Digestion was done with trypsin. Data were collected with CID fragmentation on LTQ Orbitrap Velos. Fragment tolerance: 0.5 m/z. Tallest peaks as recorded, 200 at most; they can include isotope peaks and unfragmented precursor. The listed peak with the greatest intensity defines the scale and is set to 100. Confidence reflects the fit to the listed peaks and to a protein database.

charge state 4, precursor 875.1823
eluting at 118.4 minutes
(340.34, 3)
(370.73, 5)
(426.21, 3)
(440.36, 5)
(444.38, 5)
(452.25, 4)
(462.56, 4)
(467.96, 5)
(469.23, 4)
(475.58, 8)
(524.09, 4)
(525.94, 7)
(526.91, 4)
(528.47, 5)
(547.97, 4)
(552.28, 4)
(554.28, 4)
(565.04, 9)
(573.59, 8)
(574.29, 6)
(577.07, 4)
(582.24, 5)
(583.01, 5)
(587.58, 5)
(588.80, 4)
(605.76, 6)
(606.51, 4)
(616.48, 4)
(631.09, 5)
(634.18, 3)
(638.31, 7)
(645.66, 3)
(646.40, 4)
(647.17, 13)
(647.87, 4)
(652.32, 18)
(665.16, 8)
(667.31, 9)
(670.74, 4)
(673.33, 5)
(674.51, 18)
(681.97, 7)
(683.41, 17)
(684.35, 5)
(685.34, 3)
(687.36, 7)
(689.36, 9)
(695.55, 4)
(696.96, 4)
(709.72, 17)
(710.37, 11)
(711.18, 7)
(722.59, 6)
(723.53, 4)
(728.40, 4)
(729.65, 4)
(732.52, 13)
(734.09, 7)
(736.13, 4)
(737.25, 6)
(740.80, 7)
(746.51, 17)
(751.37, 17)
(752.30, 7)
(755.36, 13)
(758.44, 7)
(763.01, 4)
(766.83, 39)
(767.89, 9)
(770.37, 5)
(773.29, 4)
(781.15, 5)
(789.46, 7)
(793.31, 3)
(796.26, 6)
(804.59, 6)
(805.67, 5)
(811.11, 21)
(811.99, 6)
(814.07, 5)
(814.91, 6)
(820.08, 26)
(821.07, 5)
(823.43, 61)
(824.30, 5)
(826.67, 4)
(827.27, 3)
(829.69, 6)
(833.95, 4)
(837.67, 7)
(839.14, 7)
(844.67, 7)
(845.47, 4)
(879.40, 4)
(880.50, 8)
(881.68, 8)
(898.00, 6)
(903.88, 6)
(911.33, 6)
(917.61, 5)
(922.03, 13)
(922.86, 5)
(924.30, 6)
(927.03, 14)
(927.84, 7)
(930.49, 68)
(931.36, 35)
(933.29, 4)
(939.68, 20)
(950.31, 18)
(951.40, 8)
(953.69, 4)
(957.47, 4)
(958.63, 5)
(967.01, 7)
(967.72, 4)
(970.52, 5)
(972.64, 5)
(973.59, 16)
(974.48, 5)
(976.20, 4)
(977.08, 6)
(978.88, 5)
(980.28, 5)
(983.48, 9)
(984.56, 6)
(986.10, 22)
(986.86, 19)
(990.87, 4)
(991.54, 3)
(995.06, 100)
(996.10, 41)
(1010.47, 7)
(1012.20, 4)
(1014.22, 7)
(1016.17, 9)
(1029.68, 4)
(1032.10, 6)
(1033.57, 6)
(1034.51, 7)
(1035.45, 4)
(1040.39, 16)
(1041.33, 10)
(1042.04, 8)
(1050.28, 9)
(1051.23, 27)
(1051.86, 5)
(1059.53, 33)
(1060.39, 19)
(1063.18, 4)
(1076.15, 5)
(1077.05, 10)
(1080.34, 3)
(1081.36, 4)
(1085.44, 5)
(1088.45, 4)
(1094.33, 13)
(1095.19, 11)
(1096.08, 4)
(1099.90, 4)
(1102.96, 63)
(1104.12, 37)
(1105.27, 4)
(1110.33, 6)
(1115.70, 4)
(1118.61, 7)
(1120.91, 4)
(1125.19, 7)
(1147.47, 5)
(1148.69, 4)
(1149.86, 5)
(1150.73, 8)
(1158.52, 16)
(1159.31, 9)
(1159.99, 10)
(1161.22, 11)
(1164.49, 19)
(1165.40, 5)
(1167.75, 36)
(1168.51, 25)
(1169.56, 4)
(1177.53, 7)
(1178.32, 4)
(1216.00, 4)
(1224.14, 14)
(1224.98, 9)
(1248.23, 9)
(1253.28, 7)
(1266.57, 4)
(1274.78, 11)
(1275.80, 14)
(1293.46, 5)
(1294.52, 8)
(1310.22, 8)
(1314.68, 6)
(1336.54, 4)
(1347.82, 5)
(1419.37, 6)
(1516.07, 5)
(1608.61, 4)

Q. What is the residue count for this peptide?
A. Length: 31 residues.

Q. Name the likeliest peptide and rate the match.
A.
#1 K[+8.0142]EEQEVQATLESEEVDLNAGLHGNWTLENAK[+8.0142] (firm)

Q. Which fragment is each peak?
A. 469.23 y4, 582.24 y5, 683.41 y6, 1040.39 y9, 1177.53 y10, 674.51 y12++, 709.72 y13++, 766.83 y14++, 823.43 y15++, 930.49 y17++, 995.06 y18++, 1059.53 y19++, 1102.96 y20++, 1167.75 y21++, 1224.14 y22++, 1274.78 y23++, 652.32 b5, 751.37 b6, 879.40 b7, 950.31 b8, 475.58 b8++, 1164.49 b10, 1293.46 b11, 647.17 b11++, 755.36 b13++, 927.03 b16++, 1161.22 b21++, 986.10 y18-H2O++, 1158.52 y21-H2O++, 820.08 b14++ or b22+++, 983.48 y8 or b17++, 1051.23 b9 or y19-NH3++, 684.35 y6 M+1, 752.30 b6 M+1, 951.40 b8 M+1, 1041.33 y9 M+1, 1165.40 b10 M+1

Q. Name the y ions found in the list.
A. y4, y5, y6, y9, y10, y12, y13, y14, y15, y17, y18, y19, y20, y21, y22 and y23.